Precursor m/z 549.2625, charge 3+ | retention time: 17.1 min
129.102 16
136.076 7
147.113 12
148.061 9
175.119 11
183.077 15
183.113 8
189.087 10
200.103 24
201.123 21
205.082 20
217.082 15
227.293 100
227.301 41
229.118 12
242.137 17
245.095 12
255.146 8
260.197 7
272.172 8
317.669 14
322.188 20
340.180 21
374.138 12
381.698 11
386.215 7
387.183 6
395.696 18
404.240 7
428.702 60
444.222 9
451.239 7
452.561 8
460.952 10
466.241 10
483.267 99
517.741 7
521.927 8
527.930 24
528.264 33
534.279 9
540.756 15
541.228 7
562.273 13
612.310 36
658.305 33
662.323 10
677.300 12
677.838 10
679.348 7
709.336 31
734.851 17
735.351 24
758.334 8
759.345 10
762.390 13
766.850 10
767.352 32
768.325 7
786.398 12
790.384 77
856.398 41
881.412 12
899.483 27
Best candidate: LDNRYQPM(+15.99)EPNPR (near certain)
Modified residues: oxidation on M8
Elemental formula: C69H108N22O23S
Precursor error: -1.3 ppm
Matched intensity: 54%
Ions assigned: 136.076 = immonium Y | 175.119 = y1 | 201.123 = a2 | 229.118 = b2 | 242.137 = y4++ | 245.095 = PM(+15.99) internal | 255.146 = y2-NH3 | 272.172 = y2 | 374.138 = PM(+15.99)E internal | 386.215 = y3 | 387.183 = b6-NH3++ | 395.696 = b6++ | 428.702 = y7++ | 444.222 = b7++ | 466.241 = y4-NH3 | 483.267 = y4 | 517.741 = b8++ | 527.930 = precursor-CH4SO+++ | 528.264 = precursor-CH4SO+++ isotope | 562.273 = NRYQ internal | 612.310 = y5 | 662.323 = b5 | 709.336 = y11++ | 734.851 = y12-CH4SO++ | 735.351 = y12-CH4SO++ isotope | 758.334 = y12-NH3++ | 759.345 = y6 | 762.390 = a6 | 766.850 = y12++ | 790.384 = b6 | 856.398 = y7

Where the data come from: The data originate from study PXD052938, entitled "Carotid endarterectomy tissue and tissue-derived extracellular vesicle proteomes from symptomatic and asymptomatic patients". Biological source: Homo sapiens. Protease for the digest: trypsin. Precursors were fragmented using HCD; instrument: Orbitrap Exploris 480.